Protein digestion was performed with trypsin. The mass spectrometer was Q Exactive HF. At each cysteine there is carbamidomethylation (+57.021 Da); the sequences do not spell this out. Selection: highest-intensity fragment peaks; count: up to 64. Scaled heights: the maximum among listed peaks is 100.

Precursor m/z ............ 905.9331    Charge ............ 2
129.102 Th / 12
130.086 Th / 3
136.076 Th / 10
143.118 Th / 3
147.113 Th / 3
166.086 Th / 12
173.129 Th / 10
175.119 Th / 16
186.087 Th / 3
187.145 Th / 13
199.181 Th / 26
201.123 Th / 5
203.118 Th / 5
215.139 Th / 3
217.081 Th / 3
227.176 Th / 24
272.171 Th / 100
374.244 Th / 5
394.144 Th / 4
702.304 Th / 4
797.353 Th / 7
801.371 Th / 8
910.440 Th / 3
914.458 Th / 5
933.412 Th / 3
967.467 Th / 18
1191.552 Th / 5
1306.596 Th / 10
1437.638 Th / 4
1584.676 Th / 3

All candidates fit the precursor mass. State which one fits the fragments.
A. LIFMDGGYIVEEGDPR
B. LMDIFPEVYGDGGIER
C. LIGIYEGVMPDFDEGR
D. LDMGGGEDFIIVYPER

Selected: A, LIFMDGGYIVEEGDPR. Count of matched b and y ions: 9 for A, 2 for B, 3 for C and 1 for D.

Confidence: 90%
Matched peaks: 136.076 -> immonium Y, 175.119 -> y1, 199.181 -> a2, 227.176 -> b2, 272.171 -> y2, 374.244 -> b3, 394.144 -> internal FMD, 702.304 -> y6, 801.371 -> y7, 914.458 -> y8, 1306.596 -> y12, 1437.638 -> y13